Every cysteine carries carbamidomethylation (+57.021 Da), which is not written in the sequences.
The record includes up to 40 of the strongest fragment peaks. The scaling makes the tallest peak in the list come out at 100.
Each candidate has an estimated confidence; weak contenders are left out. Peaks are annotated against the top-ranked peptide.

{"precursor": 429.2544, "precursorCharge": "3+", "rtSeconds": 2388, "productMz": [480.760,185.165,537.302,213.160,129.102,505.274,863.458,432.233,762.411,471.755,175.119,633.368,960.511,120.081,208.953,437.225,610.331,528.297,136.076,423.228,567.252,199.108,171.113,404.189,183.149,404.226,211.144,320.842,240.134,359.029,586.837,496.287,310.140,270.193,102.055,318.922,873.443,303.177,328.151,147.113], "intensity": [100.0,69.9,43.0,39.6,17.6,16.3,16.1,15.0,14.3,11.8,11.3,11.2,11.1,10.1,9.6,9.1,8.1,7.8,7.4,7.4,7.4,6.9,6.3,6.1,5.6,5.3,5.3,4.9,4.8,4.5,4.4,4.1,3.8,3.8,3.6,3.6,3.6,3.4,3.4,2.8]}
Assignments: 102.055 = immonium E, 171.113 = int. PT-CO, 175.119 = y1+, 183.149 = int. LP-CO, 185.165 = a2+, 199.108 = int. PT, 211.144 = int. LP, 213.160 = b2+, 303.177 = y3+, 310.140 = int. PTE-H2O, 320.842 = y9+++, 328.151 = int. PTE, 404.226 = y4+, 423.228 = y8-H2O++, 432.233 = y8++, 471.755 = y9-H2O++, 480.760 = y9++, 505.274 = y5+, 528.297 = y10-H2O++, 537.302 = y10++, 586.837 = y11++, 633.368 = y6+, 762.411 = y7+, 863.458 = y8+, 960.511 = y9+
Top hit: IVLPTEKTTGAR (0.99)
Calculated mass: 1284.7402 Da | Backbone bonds with an ion: 10 of 11 | From protein: Deoxynucleotidyltransferase terminal-interacting protein 2 (DNTTIP2, Q5QJE6) | Position in protein: 153-164 | Species: Homo sapiens | Residues the ladder does not order: G10-A11

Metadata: The sample under study is from Homo sapiens. Experimental condition: strain: K562; material: nuclear fraction; extract: total protein; method: nanoLC-MS/MS Q Exactive Plus, data-dependent. The protease here was trypsin. The data were collected using HCD fragmentation.